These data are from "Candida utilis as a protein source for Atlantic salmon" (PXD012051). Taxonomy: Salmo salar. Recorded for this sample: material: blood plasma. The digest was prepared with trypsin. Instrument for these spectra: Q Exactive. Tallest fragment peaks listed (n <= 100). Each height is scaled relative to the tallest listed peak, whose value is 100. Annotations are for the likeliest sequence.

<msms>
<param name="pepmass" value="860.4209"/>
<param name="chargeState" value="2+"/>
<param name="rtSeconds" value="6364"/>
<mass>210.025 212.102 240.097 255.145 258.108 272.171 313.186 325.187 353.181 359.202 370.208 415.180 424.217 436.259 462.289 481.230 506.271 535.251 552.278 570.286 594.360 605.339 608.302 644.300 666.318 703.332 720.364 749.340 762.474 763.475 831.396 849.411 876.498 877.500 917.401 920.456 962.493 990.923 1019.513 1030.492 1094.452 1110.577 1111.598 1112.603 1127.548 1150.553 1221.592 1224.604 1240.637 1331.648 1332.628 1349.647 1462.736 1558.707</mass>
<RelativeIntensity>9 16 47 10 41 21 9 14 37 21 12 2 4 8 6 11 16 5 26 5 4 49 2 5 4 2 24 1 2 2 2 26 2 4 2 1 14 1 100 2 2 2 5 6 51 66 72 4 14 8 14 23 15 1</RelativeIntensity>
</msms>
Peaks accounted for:
b2-H2O+: 240.097
y2-NH3+: 255.145
b2+: 258.108
y2+: 272.171
int LQA: 313.186
b3-H2O+: 353.181
y3+: 359.202
int QLQ: 370.208
int GLED: 415.180
y4+: 506.271
b5-H2O+: 552.278
b5+: 570.286
y5+: 605.339
y12-H2O++: 666.318
y6+: 720.364
y7-H2O+: 831.396
y7+: 849.411
y8+: 962.493
y9+: 1019.513
y10+: 1150.553
y11+: 1221.592
y12-H2O+: 1331.648
y12-NH3+: 1332.628
y12+: 1349.647
y13+: 1462.736
Ranked matches: {"EQLQAMGLEDVFSPR": "99%"}
Mods: none | Error: -1.5 ppm | Matched intensity: 78% | Protein's organism: Salmo salar | Precursor neutral mass: 1718.827 Da